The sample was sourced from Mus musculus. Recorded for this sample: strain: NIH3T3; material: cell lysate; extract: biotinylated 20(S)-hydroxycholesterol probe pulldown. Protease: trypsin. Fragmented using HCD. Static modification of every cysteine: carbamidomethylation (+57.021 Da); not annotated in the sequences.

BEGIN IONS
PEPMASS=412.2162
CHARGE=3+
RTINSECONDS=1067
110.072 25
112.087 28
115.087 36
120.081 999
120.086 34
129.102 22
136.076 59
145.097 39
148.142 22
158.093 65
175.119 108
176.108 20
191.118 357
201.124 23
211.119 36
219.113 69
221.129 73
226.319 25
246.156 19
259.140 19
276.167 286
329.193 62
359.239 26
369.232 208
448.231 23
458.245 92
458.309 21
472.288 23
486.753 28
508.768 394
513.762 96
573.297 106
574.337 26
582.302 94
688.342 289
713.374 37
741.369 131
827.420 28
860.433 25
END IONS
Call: AFRYPEAAGPR
P(correct): 0.95
Formula: C56H83N17O15 | Theoretical neutral mass: 1233.6255 Da | Precursor error: +1.1 ppm | Bond coverage: 5 of 10 | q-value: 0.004 | Order not fixed by the main ion series: Y4-A8, G9-P10
Ion assignments: 175.119 y1, 329.193 y3, 860.433 y8, 508.768 y9^2+, 582.302 y10^2+, 219.113 b2, 158.093 y1-NH3, 573.297 y10-H2O^2+, 191.118 a2, 112.087 R-NH3 immonium, 120.081 F immonium, 136.076 Y immonium